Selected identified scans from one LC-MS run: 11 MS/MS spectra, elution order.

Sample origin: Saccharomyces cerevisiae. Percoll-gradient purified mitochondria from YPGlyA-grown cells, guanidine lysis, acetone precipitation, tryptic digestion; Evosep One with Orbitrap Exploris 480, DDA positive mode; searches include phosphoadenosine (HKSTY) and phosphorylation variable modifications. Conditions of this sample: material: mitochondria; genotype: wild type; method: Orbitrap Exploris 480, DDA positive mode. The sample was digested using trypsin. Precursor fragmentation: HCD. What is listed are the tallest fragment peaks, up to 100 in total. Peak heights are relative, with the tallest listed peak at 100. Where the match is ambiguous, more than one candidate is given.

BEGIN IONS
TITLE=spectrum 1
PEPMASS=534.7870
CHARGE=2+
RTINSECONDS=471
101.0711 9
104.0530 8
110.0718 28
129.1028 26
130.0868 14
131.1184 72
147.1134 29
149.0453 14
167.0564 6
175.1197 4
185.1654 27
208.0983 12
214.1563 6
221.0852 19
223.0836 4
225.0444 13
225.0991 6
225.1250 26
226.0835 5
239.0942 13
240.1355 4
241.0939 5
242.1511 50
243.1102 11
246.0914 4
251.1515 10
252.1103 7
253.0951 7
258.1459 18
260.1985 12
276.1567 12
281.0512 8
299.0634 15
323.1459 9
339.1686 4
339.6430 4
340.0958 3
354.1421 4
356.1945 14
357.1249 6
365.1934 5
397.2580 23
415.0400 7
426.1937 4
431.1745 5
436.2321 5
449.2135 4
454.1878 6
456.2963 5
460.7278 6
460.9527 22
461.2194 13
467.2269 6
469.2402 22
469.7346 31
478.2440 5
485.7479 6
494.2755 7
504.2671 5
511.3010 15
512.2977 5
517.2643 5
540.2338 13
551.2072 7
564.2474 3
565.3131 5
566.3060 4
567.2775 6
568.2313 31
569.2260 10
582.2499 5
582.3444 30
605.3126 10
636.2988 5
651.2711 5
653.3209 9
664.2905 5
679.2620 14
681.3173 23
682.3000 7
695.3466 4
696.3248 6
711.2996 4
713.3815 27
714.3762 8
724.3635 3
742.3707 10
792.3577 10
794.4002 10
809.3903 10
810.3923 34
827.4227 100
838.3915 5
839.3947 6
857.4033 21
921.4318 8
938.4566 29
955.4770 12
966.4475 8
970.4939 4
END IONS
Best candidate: IQNMANHIK (firm, 99%)
Interpreted peaks: 147.11 -> y1, 260.20 -> y2, 397.26 -> y3, 511.30 -> y4, 582.34 -> y5, 713.38 -> y6, 827.42 -> y7, 955.48 -> y8, 478.24 -> y8^2, 242.15 -> b2, 356.19 -> b3, 129.10 -> y1-H2O, 130.09 -> y1-NH3, 494.28 -> y4-NH3, 565.31 -> y5-NH3, 810.39 -> y7-NH3, 938.46 -> y8-NH3, 469.73 -> y8-NH3^2, 225.13 -> b2-NH3, 339.17 -> b3-NH3, 214.16 -> a2, 243.11 -> int. QN, 246.09 -> int. NM, 251.15 -> int. HI, 252.11 -> int. NH, 323.15 -> int. ANH, 365.19 -> int. NHI, 431.17 -> int. NMAN, 436.23 -> int. ANHI, 454.19 -> int. MANH, 101.07 -> immonium Q, 104.05 -> immonium M, 110.07 -> immonium H

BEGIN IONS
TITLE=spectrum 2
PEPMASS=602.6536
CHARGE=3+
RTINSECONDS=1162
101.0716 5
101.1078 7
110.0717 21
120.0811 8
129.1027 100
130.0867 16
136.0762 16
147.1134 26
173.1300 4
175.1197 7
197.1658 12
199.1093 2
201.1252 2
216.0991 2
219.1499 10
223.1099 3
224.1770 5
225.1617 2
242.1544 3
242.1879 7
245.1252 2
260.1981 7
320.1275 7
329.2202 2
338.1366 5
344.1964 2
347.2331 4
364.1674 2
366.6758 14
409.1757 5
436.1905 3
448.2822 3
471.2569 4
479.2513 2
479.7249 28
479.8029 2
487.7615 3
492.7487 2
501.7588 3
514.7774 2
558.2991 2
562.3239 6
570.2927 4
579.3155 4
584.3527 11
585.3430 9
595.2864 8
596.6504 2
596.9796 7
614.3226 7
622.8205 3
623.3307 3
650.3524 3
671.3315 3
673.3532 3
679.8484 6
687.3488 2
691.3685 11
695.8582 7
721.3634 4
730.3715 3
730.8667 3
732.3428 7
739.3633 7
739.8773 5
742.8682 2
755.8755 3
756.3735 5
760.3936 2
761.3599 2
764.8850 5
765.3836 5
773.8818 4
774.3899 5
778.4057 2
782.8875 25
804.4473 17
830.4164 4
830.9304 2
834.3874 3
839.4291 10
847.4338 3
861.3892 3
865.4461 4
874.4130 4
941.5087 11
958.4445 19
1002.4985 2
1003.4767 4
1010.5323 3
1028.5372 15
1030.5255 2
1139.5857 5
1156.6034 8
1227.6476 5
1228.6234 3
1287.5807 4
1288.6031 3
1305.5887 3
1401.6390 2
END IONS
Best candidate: KLSSYAQSHLENTSIK (firm, 99%)
Interpreted peaks: 147.11 -> y1, 260.20 -> y2, 347.23 -> y3, 448.28 -> y4, 562.32 -> y5, 691.37 -> y6, 804.45 -> y7, 941.51 -> y8, 471.26 -> y8^2, 1028.54 -> y9, 514.78 -> y9^2, 1156.60 -> y10, 1227.65 -> y11, 614.32 -> y11^2, 695.86 -> y12^2, 739.36 -> y13^2, 782.89 -> y14^2, 839.43 -> y15^2, 242.19 -> b2, 329.22 -> b3, 579.32 -> b5, 650.35 -> b6, 778.41 -> b7, 865.45 -> b8, 1002.50 -> b9, 501.76 -> b9^2, 558.30 -> b10^2, 622.82 -> b11^2, 679.85 -> b12^2, 730.37 -> b13^2, 773.88 -> b14^2, 830.42 -> b15^2, 129.10 -> y1-H2O, 130.09 -> y1-NH3, 673.35 -> y6-H2O, 1010.53 -> y9-H2O, 1139.59 -> y10-NH3, 570.29 -> y10-NH3^2, 687.35 -> y12-NH3^2, 730.87 -> y13-NH3^2, 774.39 -> y14-NH3^2, 830.93 -> y15-NH3^2, 224.18 -> b2-H2O, 225.16 -> b2-NH3, 760.39 -> b7-H2O, 847.43 -> b8-H2O, 492.75 -> b9-H2O^2, 671.33 -> b12-NH3^2, 721.36 -> b13-H2O^2, 764.89 -> b14-H2O^2, 765.38 -> b14-NH3^2, 101.11 -> a1, 596.65 -> precursor-H2O^3, 596.98 -> precursor-NH3^3, 173.13 -> int. LS-CO, 201.13 -> int. LS, 216.10 -> int. QS, 320.13 -> int. SSY-H2O, 338.14 -> int. SSY, 409.18 -> int. SSYA, 101.07 -> immonium Q, 110.07 -> immonium H, 136.08 -> immonium Y

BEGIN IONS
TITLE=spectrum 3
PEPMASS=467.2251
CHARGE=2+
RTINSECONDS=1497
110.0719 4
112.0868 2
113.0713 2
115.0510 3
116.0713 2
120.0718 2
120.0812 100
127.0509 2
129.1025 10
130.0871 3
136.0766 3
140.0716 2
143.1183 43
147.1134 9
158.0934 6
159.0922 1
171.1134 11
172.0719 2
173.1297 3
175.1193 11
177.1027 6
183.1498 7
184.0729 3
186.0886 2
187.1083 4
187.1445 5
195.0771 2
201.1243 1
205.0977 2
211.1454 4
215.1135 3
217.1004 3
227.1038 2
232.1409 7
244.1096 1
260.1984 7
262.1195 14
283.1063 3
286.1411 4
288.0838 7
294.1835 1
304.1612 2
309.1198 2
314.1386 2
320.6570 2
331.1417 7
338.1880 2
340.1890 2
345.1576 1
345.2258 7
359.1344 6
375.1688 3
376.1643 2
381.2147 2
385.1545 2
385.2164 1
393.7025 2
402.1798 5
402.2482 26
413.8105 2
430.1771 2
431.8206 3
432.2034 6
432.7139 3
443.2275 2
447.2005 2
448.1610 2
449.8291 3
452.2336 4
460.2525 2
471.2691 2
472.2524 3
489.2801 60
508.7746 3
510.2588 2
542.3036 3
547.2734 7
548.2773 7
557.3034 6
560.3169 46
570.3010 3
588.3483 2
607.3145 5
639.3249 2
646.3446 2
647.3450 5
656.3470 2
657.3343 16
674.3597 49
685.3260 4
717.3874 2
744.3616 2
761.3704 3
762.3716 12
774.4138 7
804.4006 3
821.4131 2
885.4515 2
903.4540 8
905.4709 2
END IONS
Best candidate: [-17.0265]-QTNPESFK (good, 90%)
Interpreted peaks: 147.11 -> y1, 294.18 -> y2, 381.21 -> y3, 510.26 -> y4, 607.31 -> y5, 304.16 -> y5^2, 129.10 -> y1-H2O, 130.09 -> y1-NH3, 804.40 -> y7-H2O, 195.08 -> b2-H2O, 309.12 -> b3-H2O, 120.08 -> immonium F

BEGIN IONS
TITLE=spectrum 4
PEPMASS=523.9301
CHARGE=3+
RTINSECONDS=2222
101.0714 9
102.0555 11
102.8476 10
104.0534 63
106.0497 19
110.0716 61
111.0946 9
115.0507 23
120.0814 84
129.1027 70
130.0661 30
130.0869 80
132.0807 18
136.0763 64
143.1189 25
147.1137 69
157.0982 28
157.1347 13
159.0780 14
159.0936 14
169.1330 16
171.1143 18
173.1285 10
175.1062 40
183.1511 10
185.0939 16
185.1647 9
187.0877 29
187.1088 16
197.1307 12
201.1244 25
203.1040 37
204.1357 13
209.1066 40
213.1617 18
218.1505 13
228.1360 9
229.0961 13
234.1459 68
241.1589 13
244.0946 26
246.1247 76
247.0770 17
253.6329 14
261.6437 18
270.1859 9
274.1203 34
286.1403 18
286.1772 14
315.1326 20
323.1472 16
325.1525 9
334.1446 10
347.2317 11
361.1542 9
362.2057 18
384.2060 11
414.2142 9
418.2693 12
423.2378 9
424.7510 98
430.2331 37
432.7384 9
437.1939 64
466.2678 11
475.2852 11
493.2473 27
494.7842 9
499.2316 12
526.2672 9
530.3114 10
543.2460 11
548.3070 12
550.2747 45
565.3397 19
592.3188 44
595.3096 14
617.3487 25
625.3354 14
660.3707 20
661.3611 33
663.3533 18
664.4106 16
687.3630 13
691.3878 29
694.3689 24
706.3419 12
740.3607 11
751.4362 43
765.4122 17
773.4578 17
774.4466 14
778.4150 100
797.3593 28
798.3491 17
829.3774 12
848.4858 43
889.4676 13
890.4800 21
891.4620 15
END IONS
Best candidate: AHNNIMDINEAISK (firm, 99%)
Interpreted peaks: 147.11 -> y1, 234.15 -> y2, 347.23 -> y3, 418.27 -> y4, 661.36 -> y6, 774.45 -> y7, 889.47 -> y8, 209.11 -> b2, 323.15 -> b3, 437.19 -> b4, 550.27 -> b5, 129.10 -> y1-H2O, 130.09 -> y1-NH3, 201.12 -> y4-NH3^2, 315.13 -> int. NEA, 102.06 -> immonium E, 104.05 -> immonium M, 110.07 -> immonium H

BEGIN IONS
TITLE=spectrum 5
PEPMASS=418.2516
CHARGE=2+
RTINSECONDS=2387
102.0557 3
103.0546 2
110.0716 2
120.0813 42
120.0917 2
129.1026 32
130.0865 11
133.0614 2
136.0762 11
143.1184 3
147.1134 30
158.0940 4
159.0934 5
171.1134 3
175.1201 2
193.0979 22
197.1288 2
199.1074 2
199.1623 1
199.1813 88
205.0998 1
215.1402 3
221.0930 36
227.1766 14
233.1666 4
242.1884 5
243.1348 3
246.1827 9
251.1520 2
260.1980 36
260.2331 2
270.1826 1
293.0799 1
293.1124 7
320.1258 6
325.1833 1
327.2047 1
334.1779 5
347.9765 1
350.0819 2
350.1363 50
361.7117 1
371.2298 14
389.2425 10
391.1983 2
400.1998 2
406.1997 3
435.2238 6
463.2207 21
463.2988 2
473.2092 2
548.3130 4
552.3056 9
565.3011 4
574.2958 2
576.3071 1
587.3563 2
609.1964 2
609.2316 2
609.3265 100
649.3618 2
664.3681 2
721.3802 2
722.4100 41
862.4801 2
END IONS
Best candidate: LLGYEIK (firm, 98%)
Interpreted peaks: 147.11 -> y1, 260.20 -> y2, 389.24 -> y3, 552.31 -> y4, 609.33 -> y5, 722.41 -> y6, 361.71 -> y6^2, 227.18 -> b2, 576.31 -> b5, 129.10 -> y1-H2O, 130.09 -> y1-NH3, 242.19 -> y2-H2O, 371.23 -> y3-H2O, 199.18 -> a2, 548.31 -> a5, 143.12 -> int. LG-CO, 171.11 -> int. LG, 193.10 -> int. GY-CO, 215.14 -> int. EI-CO, 221.09 -> int. GY, 243.13 -> int. EI, 293.11 -> int. YE, 334.18 -> int. LGY, 350.14 -> int. GYE, 406.20 -> int. YEI, 463.22 -> int. LGYE, 102.06 -> immonium E, 136.08 -> immonium Y

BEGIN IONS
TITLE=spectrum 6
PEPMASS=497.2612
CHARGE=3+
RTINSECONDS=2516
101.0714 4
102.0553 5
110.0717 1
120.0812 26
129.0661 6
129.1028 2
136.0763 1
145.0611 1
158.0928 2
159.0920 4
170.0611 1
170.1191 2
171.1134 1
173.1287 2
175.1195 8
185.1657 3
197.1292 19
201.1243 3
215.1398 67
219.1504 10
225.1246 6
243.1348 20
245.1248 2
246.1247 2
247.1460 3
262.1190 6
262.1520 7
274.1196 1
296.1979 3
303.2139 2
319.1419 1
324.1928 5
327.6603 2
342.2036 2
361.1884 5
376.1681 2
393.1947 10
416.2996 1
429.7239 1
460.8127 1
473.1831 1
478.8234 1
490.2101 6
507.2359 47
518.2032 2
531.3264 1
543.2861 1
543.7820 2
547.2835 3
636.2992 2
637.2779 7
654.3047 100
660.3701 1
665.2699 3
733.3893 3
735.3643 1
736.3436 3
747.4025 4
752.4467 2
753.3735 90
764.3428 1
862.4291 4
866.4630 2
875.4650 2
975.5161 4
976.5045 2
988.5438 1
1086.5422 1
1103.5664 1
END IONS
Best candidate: ISWQIESDDLKR (good, 90%)
Interpreted peaks: 175.12 -> y1, 303.21 -> y2, 416.30 -> y3, 531.33 -> y4, 733.39 -> y6, 862.43 -> y7, 975.52 -> y8, 1103.57 -> y9, 201.12 -> b2, 158.09 -> y1-NH3, 1086.54 -> y9-NH3, 543.29 -> y9-H2O^2, 543.78 -> y9-NH3^2, 173.13 -> a2, 101.07 -> immonium Q, 102.06 -> immonium E, 159.09 -> immonium W
Another precursor seems to contribute: EIVFNMSR (2+), giving 243.13 -> b2, 262.15 -> y2, 342.20 -> b3, 393.19 -> y3, 507.24 -> y4, 654.30 -> y5, 753.37 -> y6, 866.46 -> y7

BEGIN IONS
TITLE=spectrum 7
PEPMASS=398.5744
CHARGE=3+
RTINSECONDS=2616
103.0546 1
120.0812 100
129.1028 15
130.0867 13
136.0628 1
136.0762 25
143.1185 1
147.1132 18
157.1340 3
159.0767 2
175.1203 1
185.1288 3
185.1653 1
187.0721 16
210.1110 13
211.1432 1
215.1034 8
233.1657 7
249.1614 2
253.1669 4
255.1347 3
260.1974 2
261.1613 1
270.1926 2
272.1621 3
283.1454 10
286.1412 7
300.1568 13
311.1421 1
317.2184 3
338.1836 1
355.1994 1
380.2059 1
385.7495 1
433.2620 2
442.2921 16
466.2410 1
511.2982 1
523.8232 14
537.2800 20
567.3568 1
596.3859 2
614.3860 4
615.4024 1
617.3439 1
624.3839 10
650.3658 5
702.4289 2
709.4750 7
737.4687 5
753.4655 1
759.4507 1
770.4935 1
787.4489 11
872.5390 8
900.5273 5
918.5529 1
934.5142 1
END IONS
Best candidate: FYIRPSLGLK (firm, 99%)
Interpreted peaks: 147.11 -> y1, 260.20 -> y2, 317.22 -> y3, 614.39 -> y6, 770.49 -> y7, 385.75 -> y7^2, 442.29 -> y8^2, 523.82 -> y9^2, 311.14 -> b2, 934.51 -> b8, 129.10 -> y1-H2O, 130.09 -> y1-NH3, 596.39 -> y6-H2O, 753.47 -> y7-NH3, 283.15 -> a2, 270.19 -> int. IR, 355.20 -> int. PSLG, 120.08 -> immonium F, 136.08 -> immonium Y

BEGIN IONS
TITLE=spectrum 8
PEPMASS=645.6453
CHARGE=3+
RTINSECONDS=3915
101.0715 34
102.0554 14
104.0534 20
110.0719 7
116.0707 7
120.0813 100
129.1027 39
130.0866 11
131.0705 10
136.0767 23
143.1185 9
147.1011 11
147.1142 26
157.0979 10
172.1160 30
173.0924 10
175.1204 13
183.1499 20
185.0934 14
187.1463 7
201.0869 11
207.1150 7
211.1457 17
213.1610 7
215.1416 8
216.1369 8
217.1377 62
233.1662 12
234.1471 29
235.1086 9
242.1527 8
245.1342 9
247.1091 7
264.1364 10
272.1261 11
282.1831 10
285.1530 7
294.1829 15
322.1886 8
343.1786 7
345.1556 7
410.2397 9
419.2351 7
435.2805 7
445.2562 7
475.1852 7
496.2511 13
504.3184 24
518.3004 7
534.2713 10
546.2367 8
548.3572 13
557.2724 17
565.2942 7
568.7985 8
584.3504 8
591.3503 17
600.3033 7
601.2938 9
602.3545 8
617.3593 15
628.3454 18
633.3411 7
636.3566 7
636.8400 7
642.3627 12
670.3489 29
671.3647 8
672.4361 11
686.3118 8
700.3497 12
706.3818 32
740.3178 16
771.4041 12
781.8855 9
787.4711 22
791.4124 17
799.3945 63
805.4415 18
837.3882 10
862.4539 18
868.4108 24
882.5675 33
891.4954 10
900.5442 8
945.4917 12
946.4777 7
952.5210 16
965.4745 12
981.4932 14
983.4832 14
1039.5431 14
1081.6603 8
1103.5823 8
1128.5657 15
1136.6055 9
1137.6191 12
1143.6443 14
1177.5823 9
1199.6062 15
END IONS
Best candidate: MLQYAEAFIKEDFDSK (firm, 99%)
Interpreted peaks: 147.11 -> y1, 234.15 -> y2, 496.25 -> y4, 740.32 -> y6, 868.41 -> y7, 981.49 -> y8, 1128.57 -> y9, 1199.61 -> y10, 600.30 -> y10^2, 700.35 -> y12^2, 781.89 -> y13^2, 245.13 -> b2, 129.10 -> y1-H2O, 130.09 -> y1-NH3, 216.14 -> y2-H2O, 837.39 -> y14-NH3^2, 217.14 -> a2, 272.13 -> int. AEA, 518.30 -> int. FIKE, 101.07 -> immonium Q, 102.06 -> immonium E, 104.05 -> immonium M, 120.08 -> immonium F, 136.08 -> immonium Y

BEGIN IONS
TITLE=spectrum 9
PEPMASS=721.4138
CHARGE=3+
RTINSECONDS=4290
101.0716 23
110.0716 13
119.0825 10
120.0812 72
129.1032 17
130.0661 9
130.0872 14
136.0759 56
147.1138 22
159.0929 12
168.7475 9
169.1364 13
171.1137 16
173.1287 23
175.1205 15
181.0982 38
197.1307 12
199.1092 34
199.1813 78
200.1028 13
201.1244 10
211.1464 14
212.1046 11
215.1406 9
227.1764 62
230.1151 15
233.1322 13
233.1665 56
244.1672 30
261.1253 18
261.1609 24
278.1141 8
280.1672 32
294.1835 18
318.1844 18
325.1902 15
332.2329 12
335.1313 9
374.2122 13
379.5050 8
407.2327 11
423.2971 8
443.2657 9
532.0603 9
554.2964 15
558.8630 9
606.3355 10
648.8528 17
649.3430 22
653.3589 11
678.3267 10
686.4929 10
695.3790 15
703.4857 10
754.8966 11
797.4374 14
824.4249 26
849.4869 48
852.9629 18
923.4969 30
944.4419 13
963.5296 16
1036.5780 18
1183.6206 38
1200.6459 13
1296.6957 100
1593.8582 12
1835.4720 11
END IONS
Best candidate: LIITQPTVPYLVEFTDGKK (firm, 99%)
Interpreted peaks: 147.11 -> y1, 332.23 -> y3, 695.38 -> y6, 824.42 -> y7, 923.50 -> y8, 1036.58 -> y9, 1296.70 -> y11, 648.85 -> y11^2, 1593.86 -> y14, 797.44 -> y14^2, 227.18 -> b2, 129.10 -> y1-H2O, 130.09 -> y1-NH3, 852.96 -> y15-NH3^2, 423.30 -> b4-H2O, 199.18 -> a2, 374.21 -> int. PYL, 101.07 -> immonium Q, 120.08 -> immonium F, 136.08 -> immonium Y

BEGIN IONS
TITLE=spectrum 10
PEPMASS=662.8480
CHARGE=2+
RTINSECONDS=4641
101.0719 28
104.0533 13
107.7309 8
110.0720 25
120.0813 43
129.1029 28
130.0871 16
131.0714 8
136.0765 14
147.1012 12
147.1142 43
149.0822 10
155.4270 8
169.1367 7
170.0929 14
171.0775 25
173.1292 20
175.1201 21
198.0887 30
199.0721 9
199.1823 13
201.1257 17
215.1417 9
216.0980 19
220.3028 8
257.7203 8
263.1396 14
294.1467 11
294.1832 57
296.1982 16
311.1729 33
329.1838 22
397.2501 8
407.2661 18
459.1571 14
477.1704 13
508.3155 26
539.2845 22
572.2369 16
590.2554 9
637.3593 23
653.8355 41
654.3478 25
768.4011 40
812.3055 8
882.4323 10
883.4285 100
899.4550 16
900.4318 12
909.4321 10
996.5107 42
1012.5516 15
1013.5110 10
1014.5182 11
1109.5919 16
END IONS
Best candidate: QSLIDMETLFK (firm, 99%)
Interpreted peaks: 147.11 -> y1, 294.18 -> y2, 407.27 -> y3, 508.32 -> y4, 637.36 -> y5, 768.40 -> y6, 883.43 -> y7, 996.51 -> y8, 1109.59 -> y9, 216.10 -> b2, 329.18 -> b3, 129.10 -> y1-H2O, 130.09 -> y1-NH3, 198.09 -> b2-H2O, 199.07 -> b2-NH3, 311.17 -> b3-H2O, 539.28 -> b5-H2O, 1013.51 -> b9-H2O, 101.07 -> a1, 173.13 -> int. SL-CO, 201.13 -> int. SL, 215.14 -> int. TL, 477.17 -> int. DMET, 104.05 -> immonium M, 120.08 -> immonium F, 1014.52 -> b9-H2O iso1

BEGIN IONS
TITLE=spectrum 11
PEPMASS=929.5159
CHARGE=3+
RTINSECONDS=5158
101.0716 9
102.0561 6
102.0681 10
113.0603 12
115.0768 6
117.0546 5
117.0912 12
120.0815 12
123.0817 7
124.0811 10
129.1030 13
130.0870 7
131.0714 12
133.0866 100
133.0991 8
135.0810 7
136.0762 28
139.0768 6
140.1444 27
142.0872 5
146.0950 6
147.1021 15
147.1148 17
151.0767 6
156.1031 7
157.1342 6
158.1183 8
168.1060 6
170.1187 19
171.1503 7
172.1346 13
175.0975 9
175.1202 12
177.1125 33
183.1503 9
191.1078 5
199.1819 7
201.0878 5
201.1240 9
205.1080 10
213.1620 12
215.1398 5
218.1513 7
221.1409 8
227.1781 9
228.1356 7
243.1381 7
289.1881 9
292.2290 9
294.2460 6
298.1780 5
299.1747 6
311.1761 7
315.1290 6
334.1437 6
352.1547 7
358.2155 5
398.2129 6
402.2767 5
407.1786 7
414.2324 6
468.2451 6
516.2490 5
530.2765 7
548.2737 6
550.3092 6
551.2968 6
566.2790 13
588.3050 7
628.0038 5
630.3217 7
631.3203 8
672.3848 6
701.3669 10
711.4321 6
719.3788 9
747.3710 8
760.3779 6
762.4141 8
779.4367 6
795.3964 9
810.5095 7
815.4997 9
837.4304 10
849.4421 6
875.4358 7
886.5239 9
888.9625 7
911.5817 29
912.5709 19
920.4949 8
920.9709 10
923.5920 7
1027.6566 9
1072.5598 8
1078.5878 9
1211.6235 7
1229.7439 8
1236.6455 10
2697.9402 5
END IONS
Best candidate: TSYITPVPGGVGPMTVAMLVSNVLLAAK (good, 90%)
Interpreted peaks: 147.11 -> y1, 218.15 -> y2, 289.19 -> y3, 402.28 -> y4, 815.50 -> y8, 1027.66 -> y10, 1229.74 -> y12, 352.15 -> b3, 566.28 -> b5, 762.41 -> b7, 1072.56 -> b11, 129.10 -> y1-H2O, 130.09 -> y1-NH3, 201.12 -> y2-NH3, 711.43 -> y7-NH3, 334.14 -> b3-H2O, 548.27 -> b5-H2O, 136.08 -> immonium Y